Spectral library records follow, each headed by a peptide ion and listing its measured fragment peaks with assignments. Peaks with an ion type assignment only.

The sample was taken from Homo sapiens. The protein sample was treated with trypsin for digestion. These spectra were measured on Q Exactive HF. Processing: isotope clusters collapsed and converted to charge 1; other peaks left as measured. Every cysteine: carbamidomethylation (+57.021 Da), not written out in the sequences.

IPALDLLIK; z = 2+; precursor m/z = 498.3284
129.103	62	y1-H2O
130.086	64	y1-NH3
147.113	139	y1
183.149	56	a2
260.197	58	y2
397.208	64	int(PALD)
486.367	42	y4
510.293	60	b5
601.391	50	y5
623.377	129	b6
714.477	203	y6
785.514	349	y7
882.567	999	y8
ID confidence: 0.99

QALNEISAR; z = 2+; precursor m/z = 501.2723
101.071	112	a1
172.108	248	a2
175.119	260	y1
182.092	349	b2-H2O
183.076	94	b2-NH3
200.103	234	b2
228.134	153	int(LN)
244.093	148	int(NE)
246.156	90	y2
295.176	78	b3-H2O
296.160	142	b3-NH3
313.188	129	b3
333.188	633	y3
446.272	575	y4
539.246	200	b5-NH3
557.305	95	y5-H2O
575.315	485	y5
672.331	163	y6-NH3
689.358	937	y6
802.442	999	y7
873.479	233	y8
ID confidence: 0.99